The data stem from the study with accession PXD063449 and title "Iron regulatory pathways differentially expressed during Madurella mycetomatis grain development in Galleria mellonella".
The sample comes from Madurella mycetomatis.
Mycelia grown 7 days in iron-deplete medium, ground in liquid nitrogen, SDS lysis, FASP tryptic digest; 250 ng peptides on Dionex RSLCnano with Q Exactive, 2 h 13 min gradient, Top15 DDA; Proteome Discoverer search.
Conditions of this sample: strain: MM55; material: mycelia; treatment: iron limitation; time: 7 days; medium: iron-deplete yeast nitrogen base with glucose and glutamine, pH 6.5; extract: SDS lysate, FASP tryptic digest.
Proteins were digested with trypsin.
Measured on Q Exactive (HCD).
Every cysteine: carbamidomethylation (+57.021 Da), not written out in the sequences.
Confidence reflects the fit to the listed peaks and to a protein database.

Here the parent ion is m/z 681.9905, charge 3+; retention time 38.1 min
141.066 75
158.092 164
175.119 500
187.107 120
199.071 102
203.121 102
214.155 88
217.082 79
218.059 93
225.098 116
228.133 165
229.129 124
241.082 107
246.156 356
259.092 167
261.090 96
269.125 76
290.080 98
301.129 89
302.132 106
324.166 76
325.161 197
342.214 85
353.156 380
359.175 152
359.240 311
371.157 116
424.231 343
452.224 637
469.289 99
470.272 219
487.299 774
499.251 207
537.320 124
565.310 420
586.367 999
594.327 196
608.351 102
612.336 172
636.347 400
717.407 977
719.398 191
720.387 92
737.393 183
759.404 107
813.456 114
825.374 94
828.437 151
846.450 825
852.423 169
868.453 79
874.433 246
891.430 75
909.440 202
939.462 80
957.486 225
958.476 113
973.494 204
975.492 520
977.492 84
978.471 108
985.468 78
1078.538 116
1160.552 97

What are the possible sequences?
GASHVLATDGCEEMVQIAR
Confidence: 0.99
Other contenders: none found

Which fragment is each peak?
y1: 175.119
y2: 246.156
y3: 359.240
y4: 487.299
y5: 586.367
y6: 717.407
y7: 846.450
y8: 975.492
b4: 353.156
b5: 452.224
b6: 565.310
b7: 636.347
b8: 737.393
b9: 852.423
b10: 909.440
y1-NH3: 158.092
y2-NH3: 229.129
y3-NH3: 342.214
y4-H2O: 469.289
y4-NH3: 470.272
y7-H2O: 828.437
y8-H2O: 957.486
b10-H2O: 891.430
a4: 325.161
a5: 424.231
a7: 608.351
internal TD-H2O: 199.071
internal TD: 217.082
internal GC: 218.059
internal SH: 225.098
internal VQ: 228.133
internal EE-H2O: 241.082
internal EE: 259.092
internal EM: 261.090
internal CE: 290.080
internal SHV: 324.166
internal MVQ: 359.175

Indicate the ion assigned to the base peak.
The peak at m/z 586.367 is y5: the last 5 residues (VQIAR), charge 1+.

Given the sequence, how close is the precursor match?
The calculated m/z is 681.9911, so the error is -0.8 ppm.

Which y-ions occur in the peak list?
y1, y2, y3, y4, y5, y6, y7 and y8.